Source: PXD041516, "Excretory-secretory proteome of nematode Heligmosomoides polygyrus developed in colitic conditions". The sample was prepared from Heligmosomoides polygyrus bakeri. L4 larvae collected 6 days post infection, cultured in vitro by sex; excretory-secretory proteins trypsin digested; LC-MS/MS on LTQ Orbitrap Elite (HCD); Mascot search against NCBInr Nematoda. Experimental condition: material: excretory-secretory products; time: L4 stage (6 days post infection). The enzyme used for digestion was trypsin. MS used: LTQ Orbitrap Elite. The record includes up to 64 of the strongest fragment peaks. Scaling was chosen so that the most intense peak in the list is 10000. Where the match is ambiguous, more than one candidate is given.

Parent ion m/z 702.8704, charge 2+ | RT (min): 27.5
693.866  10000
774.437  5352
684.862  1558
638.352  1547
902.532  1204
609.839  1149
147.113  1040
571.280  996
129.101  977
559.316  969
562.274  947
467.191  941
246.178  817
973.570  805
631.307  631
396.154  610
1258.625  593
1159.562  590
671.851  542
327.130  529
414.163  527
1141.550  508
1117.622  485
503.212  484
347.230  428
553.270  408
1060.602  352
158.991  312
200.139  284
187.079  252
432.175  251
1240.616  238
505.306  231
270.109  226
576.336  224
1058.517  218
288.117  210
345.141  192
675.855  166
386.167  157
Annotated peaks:
147.113 → y1 +K
347.230 → y3 +TV
576.336 → y6 +AGT
774.437 → y8 +PT
902.532 → y9 +K
973.570 → y10 +A
1060.602 → y11 +S
1117.622 → y12 +G
559.316 → y12(2+)
609.839 → y13(2+) +T
638.352 → y14(2+) +G
288.117 → b3 +EGT
345.141 → b4 +G
432.175 → b5 +S
503.212 → b6 +A
631.307 → b7 +K
1058.517 → b12
1159.562 → b13 +T
1258.625 → b14 +V
270.109 → b3-H2O
327.130 → b4-H2O
414.163 → b5-H2O
1141.550 → b13-H2O
571.280 → b13-H2O(2+)
1240.616 → b14-H2O
693.866 → p-H2O(2+)
200.139 → int AK
Top hit: EGTGSAKPTAGTTVK
P(correct): 99%
Close rivals: none found
PTMs: none
Calculated monoisotopic mass: 1403.7256 Da
Bond coverage: 11 of 14
Species: Heligmosomoides polygyrus
Measured neutral mass: 1403.726 Da
Residues the ladder does not order: P8-T9, A10-T12